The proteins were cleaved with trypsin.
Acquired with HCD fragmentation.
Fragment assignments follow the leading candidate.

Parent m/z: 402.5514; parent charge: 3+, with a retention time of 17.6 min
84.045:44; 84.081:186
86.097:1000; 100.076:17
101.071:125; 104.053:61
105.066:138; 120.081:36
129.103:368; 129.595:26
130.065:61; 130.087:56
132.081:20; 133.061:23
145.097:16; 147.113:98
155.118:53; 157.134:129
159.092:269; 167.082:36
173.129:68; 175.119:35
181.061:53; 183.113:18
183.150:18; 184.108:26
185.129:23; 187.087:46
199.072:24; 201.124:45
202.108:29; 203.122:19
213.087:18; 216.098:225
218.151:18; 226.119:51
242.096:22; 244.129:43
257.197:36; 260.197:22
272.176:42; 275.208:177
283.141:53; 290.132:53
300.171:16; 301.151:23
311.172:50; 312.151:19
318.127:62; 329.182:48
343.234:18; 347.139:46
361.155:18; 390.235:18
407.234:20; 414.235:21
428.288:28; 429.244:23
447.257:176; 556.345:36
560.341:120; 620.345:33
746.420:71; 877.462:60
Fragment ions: 147.113 (y(1)); 275.208 (y(2)); 390.235 (y(3)); 447.257 (y(4)); 560.341 (y(5)); 746.420 (y(6)); 877.462 (y(7)); 201.124 (b(2)); 329.182 (b(3)); 129.103 (y(1)-H2O); 130.087 (y(1)-NH3); 257.197 (y(2)-H2O); 129.595 (y(2)-NH3++); 429.244 (y(4)-H2O); 183.113 (b(2)-H2O); 311.172 (b(3)-H2O); 173.129 (a(2)); 216.098 (SQ internal); 244.129 (DK internal); 272.176 (WI-CO internal); 290.132 (MW-CO internal); 300.171 (WI internal); 301.151 (GDK internal); 318.127 (MW internal); 347.139 (SQM internal); 414.235 (IGDK internal); 84.045 (Imm-Q-NH3); 84.081 (Imm-K-NH3); 86.097 (Imm-L/I); 101.071 (Imm-Q); 104.053 (Imm-M); 159.092 (Imm-W)
Potential peptides:
1. LSQMWIGDKK [0.99]
Share of listed intensity explained: 76%
Cleavages seen: 8 of 9